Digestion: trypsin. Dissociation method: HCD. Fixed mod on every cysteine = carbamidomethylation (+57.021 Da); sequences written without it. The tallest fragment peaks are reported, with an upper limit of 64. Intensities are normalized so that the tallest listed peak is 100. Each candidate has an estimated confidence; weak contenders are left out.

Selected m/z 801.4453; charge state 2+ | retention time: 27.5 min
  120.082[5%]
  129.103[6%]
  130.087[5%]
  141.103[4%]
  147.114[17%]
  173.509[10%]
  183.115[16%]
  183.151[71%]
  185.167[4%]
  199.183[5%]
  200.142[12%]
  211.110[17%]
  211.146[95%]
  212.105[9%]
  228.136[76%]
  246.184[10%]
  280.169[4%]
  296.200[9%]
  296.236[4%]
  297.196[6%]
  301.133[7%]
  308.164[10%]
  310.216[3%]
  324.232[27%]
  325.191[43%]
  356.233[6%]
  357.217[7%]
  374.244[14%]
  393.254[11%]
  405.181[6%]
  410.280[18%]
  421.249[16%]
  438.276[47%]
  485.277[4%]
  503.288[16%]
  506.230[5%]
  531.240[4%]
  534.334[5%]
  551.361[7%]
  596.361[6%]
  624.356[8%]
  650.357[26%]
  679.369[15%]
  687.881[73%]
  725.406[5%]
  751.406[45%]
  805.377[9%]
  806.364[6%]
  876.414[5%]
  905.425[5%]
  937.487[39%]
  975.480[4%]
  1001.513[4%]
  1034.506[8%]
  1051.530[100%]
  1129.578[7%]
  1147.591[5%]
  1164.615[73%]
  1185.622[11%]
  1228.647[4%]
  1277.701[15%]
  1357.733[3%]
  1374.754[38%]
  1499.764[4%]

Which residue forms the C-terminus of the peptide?
Lysine, K.

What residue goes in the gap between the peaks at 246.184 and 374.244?
For a gap of 128.060, the match is glutamine (Q), with residue mass 128.059.

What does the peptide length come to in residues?
Number of residues: 13.

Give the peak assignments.
y1	147.114
y2	246.184
y3	374.244
y4	503.288
y5	650.357
y6	751.406
y7	937.487
y8	1051.530
y9	1164.615
y10	1277.701
y11	1374.754
y11^2+	687.881
b2	228.136
b3	325.191
b4	438.276
b5	551.361
b10	1228.647
y1-18	129.103
y1-17	130.087
y3-18	356.233
y3-17	357.217
y4-18	485.277
y8-17	1034.506
y9-17	1147.591
y11-17	1357.733
y11-17^2+	679.369
b2-17	211.110
b3-17	308.164
b4-17	421.249
b5-17	534.334
a2	200.142
a3	297.196
a4	410.280
internal-PL-28	183.151
internal-PL	211.146
internal-NP	212.105
internal-NW	301.133
internal-PLI	324.232
internal-FEQ	405.181
internal-TFEQ	506.230
internal-PLINW	624.356
internal-PLINWT	725.406
immonium F	120.082

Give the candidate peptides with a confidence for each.
INPLINWTFEQVK
Estimated probability: 0.99
Competing matches: n/a
Further peaks fit a co-eluting peptide: NYINDNGLSLIPLVAPSTTDER, 3+, precursor 801.42. Ions: y7 805.377, y8 876.414, y9 975.480, y11 1185.622